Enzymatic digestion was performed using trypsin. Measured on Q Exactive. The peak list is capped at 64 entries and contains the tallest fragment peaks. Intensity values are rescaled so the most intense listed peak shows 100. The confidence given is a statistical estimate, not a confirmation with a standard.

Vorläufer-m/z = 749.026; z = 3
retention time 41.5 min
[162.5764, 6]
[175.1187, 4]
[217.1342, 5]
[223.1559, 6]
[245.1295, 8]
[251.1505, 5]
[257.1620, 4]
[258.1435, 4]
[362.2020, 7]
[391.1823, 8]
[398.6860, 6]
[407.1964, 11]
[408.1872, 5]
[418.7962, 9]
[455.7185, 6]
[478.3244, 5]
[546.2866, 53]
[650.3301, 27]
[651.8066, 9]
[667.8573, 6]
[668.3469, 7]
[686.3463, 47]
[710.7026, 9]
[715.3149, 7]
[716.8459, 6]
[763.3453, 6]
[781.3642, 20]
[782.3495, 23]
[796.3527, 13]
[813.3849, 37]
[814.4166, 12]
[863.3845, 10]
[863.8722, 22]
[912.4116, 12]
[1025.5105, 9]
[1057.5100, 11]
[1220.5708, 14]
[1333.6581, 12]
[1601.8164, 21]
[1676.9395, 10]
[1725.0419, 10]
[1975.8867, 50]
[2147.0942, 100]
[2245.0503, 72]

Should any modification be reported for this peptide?
Yes; phosphorylation on S14.

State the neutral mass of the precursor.
2244.056 Da; that is (m/z − 1.00728) times 3.

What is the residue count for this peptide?
Peptide length = 19 residues.

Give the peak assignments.
  362.2020 y(3)+ +SQK
  546.2866 y(5)+ +PS
  912.4116 y(8)+ +KAS(ph)
  1025.5105 y(9)+ +I
  716.8459 y(12)++ +PFY
  257.1620 b(2)+ +KQ
  813.3849 b(7)+
  407.1964 b(7)++
  455.7185 b(8)++ +P
  1057.5100 b(9)+ +F
  1220.5708 b(10)+ +Y
  1333.6581 b(11)+ +I
  258.1435 y(2)-NH3+
  686.3463 y(7)-H3PO4+
  667.8573 y(12)-H3PO4++
  796.3527 b(7)-NH3+
  398.6860 b(7)-NH3++
  1601.8164 b(14)-H3PO4+

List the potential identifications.
* KQEQANNPFYIKAS(ph)PSSQK, probability 99%

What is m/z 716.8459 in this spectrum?
The signal at m/z 716.8459 is annotated y(12)++: the last 12 residues (PFYIKASPSSQK), charge 2+.